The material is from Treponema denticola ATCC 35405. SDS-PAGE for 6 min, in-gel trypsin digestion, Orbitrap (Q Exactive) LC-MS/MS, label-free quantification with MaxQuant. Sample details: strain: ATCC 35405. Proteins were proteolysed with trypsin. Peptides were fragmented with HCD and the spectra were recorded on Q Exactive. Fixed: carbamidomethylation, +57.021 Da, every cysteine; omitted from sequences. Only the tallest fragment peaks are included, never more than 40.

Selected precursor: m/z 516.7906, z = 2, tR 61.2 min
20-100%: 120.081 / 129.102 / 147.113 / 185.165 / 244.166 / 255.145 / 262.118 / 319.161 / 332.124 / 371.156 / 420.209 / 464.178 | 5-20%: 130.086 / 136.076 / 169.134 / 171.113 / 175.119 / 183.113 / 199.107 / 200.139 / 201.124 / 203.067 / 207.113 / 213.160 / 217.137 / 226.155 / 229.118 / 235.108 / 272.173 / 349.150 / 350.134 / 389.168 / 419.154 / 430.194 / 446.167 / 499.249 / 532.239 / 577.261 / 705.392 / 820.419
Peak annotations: a2+ = 185.17, y2+ = 244.17, immonium F = 120.08, int DSFN = 464.18, y1-H2O+ = 129.10, y1+ = 147.11, int DSF-H2O = 332.12, y1-NH3+ = 130.09, b2+ = 213.16, y2-H2O+ = 226.16, int SFN = 349.15, y7+ = 820.42, int DSF = 350.13, y6+ = 705.39
Likeliest peptide: VLDSFNIPK, almost certain, 99%
Elemental formula: C48H77N11O14 | Taxon: Treponema denticola | Order not shown by the fragments: V1-L2, S4-I7